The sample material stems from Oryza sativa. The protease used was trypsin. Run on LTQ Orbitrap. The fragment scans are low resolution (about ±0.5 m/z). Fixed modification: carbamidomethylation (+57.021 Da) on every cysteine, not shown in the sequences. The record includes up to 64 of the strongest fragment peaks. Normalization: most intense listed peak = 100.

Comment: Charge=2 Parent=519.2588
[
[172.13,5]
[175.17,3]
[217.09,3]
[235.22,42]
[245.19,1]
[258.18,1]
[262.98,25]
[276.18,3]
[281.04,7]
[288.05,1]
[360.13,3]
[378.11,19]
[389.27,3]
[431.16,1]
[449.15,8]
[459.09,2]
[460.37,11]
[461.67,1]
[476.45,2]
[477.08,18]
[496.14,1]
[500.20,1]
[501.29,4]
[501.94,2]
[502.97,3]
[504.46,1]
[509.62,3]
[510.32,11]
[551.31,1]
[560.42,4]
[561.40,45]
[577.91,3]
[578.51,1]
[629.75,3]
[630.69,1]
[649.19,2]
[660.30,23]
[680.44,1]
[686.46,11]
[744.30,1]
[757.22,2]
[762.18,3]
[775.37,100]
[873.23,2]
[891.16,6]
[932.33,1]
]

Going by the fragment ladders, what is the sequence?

The precursor is at m/z 519.2588, its charge is 2+, and its neutral mass is 1036.503 Da.

y ions: C-terminus first, starting mass water plus a proton (19.018):
y2 276.18: +257.16 = a gap, perhaps A + W, or C(+57.02) + P, or E + K/Q, or R + T
y3 389.27: +113.09 = L/I
y4 460.37: +71.10 = A
y5 561.40: +101.03 = T
y6 660.30: +98.90 = V
y7 775.37: +115.07 = D
From the end of the y ladder to the whole peptide (MH+): 262.14 = a gap, perhaps D + F, or D + M(+15.99), or M + M, or V + Y

The b ions, taken from the N-terminus, build up from a proton (1.007):
b2 262.98: +261.97 = a gap, perhaps D + F, or D + M(+15.99), or M + M, or V + Y
b3 378.11: +115.13 = D
b4 477.08: +98.97 = V
b? 762.18: +285.10 = a gap, perhaps E + R, or V + W
b? 891.16: +128.98 = E
Spacing between the final b ion and MH+ minus water: 128.34 = K/Q

Putting the steps together: <261.97>DVTALE(K/Q). This is not a full sequence. Read L as L or I.

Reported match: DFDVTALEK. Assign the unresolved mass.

DF weighs 262.095, for the gap of 261.97.
Calculated mass 1036.508 Da; observed 1036.503 Da.

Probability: 99%
Matched peaks: 235.22 is a2, 262.98 is b2, 276.18 is y2, 281.04 is y5++, 360.13 is b3-H2O, 378.11 is b3, 389.27 is y3, 449.15 is a4, 459.09 is b4-H2O, 460.37 is y4, 477.08 is b4, 510.32 is precursor-H2O++, 561.40 is y5, 660.30 is y6, 762.18 is b7, 775.37 is y7, 891.16 is b8